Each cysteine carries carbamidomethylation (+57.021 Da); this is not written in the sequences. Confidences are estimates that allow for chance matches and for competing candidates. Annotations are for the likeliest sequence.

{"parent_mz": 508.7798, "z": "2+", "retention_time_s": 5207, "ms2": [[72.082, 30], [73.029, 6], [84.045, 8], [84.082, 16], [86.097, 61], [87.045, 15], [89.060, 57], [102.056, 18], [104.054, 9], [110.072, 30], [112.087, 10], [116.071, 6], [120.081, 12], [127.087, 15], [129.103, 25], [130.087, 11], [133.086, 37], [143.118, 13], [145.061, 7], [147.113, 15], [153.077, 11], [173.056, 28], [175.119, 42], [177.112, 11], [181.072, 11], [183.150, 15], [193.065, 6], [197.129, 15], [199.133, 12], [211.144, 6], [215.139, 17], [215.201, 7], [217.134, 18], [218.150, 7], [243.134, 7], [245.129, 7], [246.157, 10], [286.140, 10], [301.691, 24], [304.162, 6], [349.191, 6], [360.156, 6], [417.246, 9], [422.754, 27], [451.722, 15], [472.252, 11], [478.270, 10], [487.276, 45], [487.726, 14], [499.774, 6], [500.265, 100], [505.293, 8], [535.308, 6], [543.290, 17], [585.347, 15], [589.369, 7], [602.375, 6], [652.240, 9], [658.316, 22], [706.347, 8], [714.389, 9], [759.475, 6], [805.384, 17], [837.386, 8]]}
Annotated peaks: 175.119 y1 +R | 602.375 y5 | 301.691 y5++ | 422.754 y7++ +LE | 173.056 b1 +[Carbamyl]-E | 286.140 b2 +L | 585.347 y5-NH3 | 714.389 y6-NH3 | 145.061 a1 | 499.774 parent-H2O++ | 500.265 parent-NH3++ | 84.045 Imm-E-H2O | 86.097 Imm-L/I | 102.056 Imm-E | 112.087 Imm-R-NH3
Peptide candidates:
1. [Carbamyl]-ELESALRR (high, 90%)
Calculated mass: 1015.5411 Da | Species: Candidatus Nitrospira

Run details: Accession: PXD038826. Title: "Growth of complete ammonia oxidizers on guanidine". Sample organism: Candidatus Nitrospira inopinata. The proteins underwent trypsin digestion. The mass spectrometer used was Q Exactive HF, with HCD as the fragmentation method.